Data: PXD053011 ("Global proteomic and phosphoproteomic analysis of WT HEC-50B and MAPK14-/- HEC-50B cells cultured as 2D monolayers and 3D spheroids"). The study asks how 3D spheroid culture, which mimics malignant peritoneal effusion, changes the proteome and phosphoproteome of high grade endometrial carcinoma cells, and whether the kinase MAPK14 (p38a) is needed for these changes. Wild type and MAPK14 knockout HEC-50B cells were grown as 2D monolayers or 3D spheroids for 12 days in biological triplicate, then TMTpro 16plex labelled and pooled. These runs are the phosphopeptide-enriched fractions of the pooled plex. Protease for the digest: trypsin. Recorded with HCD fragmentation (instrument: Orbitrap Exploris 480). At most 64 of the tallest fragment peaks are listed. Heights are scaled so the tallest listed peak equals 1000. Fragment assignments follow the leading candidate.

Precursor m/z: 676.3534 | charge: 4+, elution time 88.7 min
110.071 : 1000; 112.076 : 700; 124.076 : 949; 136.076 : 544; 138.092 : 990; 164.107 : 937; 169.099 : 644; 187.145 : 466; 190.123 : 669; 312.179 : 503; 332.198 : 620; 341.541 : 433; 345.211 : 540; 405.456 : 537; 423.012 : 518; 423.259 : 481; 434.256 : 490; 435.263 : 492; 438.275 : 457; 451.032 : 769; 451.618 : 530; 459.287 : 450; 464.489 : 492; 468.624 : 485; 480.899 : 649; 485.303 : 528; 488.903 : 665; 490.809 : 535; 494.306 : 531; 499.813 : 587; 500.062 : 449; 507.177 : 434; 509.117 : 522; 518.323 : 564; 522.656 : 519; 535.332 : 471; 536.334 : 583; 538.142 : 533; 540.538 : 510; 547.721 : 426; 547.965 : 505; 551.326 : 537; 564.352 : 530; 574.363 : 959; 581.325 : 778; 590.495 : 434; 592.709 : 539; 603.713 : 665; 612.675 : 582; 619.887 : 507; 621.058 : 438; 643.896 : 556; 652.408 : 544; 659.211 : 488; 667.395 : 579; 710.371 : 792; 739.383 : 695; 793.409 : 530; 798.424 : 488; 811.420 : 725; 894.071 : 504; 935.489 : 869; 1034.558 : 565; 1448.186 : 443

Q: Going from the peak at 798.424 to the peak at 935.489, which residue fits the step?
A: The residue matching the gap of 137.065 is histidine (H), residue mass 137.059.

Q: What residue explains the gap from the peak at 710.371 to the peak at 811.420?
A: The interval measures 101.049 and matches threonine (T), residue mass 101.048.

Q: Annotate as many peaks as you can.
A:
mz,ion
312.179,y2+ +HR
667.395,y5+ +LLE
798.424,y6+ +M
935.489,y7+ +H
1034.558,y8+ +V
739.383,y12++
434.256,b1+ +(+304.21)-E
581.325,b2+ +F
710.371,b3+ +E
811.420,b4+ +T
793.409,b4-H2O+
110.071,imm(H)

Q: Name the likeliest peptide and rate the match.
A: (+304.21)-EFETAETLLNSEVHMLLEHR
Confidence: 0.99

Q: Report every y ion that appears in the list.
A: y2, y5, y6, y7, y8 and y12.

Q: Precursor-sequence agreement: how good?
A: The error is +5.1 ppm, given a calculated m/z of 676.3499.